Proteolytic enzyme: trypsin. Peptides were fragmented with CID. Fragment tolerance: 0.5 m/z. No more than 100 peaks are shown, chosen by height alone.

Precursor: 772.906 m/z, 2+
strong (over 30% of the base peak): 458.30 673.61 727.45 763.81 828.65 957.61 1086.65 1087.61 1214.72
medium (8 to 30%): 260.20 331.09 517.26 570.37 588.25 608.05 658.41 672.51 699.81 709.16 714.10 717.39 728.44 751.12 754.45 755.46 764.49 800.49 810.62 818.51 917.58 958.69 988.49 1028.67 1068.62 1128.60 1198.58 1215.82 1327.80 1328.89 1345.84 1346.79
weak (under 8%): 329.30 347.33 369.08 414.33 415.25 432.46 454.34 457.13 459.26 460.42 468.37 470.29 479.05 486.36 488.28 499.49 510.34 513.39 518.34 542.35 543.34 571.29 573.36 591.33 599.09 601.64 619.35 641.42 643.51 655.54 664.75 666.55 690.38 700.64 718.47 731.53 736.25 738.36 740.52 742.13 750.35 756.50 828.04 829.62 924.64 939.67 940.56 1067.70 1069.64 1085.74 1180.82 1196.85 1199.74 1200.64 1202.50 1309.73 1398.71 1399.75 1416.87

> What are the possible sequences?
[Carbamidomethyl]-AAMKEETPLGLEAK
Match probability: 85%
Alternatives: other (confidence 15%)

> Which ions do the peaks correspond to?
- y3-H2O, 329.30
- b3, 331.09
- y3, 347.33
- b8++, 458.30
- y4, 460.42
- y5, 517.26
- b5-H2O, 570.37
- b5, 588.25
- y11++, 608.05
- y12++, 673.61
- y13++, 709.16
- b6, 717.39
- b6 M+1, 718.47
- y7, 727.45
- y7 M+1, 728.44
- prec-H2O++, 763.81
- b7-H2O, 800.49
- y8-H2O, 810.62
- b7, 818.51
- y8, 828.65
- y8 M+1, 829.62
- y9-H2O, 939.67
- y9, 957.61
- y9 M+1, 958.69
- b9, 1028.67
- b10-H2O, 1067.70
- b10-NH3 or y10-H2O, 1068.62
- b10, 1085.74
- y10, 1086.65
- y10 M+1, 1087.61
- b11-H2O, 1180.82
- y11-H2O, 1196.85
- b11, 1198.58
- b11 M+1, 1199.74
- y11, 1214.72
- y11 M+1, 1215.82
- b12-H2O, 1309.73
- b12, 1327.80
- b12 M+1, 1328.89
- y12, 1345.84
- y12 M+1, 1346.79
- y13, 1416.87